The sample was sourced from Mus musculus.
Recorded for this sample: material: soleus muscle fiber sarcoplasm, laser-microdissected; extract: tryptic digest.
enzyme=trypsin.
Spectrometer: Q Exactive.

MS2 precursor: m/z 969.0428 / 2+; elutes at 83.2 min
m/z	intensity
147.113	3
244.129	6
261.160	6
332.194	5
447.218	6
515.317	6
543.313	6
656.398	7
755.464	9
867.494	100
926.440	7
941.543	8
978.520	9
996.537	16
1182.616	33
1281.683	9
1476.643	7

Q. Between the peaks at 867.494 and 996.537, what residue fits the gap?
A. Peak-to-peak difference 129.043; matches glutamate (E), residue mass 129.043.

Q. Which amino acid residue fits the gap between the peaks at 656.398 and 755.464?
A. The step is 99.066; valine (V) has residue mass 99.068 and matches it.

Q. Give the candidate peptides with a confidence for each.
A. KDSVLLVWEPPIIDGGAK (99%)

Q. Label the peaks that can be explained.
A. 867.494 -> y9; 1182.616 -> y11; 996.537 -> y10; 755.464 -> b7; 1281.683 -> y12; 978.520 -> y10-H2O; 941.543 -> b8; 656.398 -> b6; 515.317 -> a5; 244.129 -> b2; 543.313 -> b5; 447.218 -> y5; 332.194 -> y4; 147.113 -> y1

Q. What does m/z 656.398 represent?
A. The ion at m/z 656.398 is b6, corresponding to the first 6 residues (KDSVLL), charge 1+.

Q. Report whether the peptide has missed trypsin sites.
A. Yes, 1: after K1.

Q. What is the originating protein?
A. Titin (Ttn, A2ASS6), residues 25918 to 25935.